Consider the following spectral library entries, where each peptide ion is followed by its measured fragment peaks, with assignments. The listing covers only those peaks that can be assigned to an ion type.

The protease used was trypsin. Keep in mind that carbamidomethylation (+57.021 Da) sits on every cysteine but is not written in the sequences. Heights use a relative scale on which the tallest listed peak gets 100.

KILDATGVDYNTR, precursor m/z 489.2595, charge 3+
136.076 (I=33) (Imm-Y)
173.092 (I=7) (int AT)
175.119 (I=51) (y1)
199.181 (I=17) (int IL-CO)
201.123 (I=11) (int LD-CO)
227.175 (I=9) (int IL)
229.118 (I=9) (int LD)
259.140 (I=26) (y2-NH3)
276.168 (I=9) (y2)
312.689 (I=14) (b6-H2O²⁺)
390.209 (I=27) (y3)
470.297 (I=12) (b4)
541.335 (I=9) (b5)
553.272 (I=56) (y4)
668.299 (I=100) (y5)
681.394 (I=9) (b7-H2O)
699.403 (I=29) (b7)
824.389 (I=18) (y7)
Match confidence: firm